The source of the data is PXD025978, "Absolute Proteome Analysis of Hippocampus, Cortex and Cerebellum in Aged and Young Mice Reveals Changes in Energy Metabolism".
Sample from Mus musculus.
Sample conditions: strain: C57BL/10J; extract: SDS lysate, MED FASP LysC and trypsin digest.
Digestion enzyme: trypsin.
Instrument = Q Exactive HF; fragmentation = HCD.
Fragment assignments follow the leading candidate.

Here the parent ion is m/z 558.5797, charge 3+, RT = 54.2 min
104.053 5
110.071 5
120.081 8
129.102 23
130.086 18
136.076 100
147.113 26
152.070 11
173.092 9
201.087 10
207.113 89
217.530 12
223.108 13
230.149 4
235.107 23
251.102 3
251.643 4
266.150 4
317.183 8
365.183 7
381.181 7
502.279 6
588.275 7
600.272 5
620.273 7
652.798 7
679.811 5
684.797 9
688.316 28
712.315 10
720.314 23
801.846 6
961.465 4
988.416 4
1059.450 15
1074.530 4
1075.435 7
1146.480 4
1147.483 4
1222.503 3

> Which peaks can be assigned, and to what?
imm. Y = 136.076, a2 = 207.113, y11-CH4SO++ = 688.316, y1 = 147.113, y11++ = 720.314, y1-H2O = 129.102, b2 = 235.107, y1-NH3 = 130.086, int. AE = 201.087, y10++ = 684.797, int. AE-CO = 173.092, y3-CH4SO = 317.183, imm. F = 120.081, y9++ = 620.273, y10-CH4SO++ = 652.798, y9-CH4SO++ = 588.275, y3 = 381.181, y12++ = 801.846, imm. M = 104.053, y2-CH4SO = 230.149

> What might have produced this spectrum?
AYAEFYRNYDSM[+15.9949]K (confident)

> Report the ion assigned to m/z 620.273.
m/z 620.273 is labelled y9++, which refers to the last 9 residues (FYRNYDSMK), charge 2+.

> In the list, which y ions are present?
y1, y3, y9, y10, y11 and y12.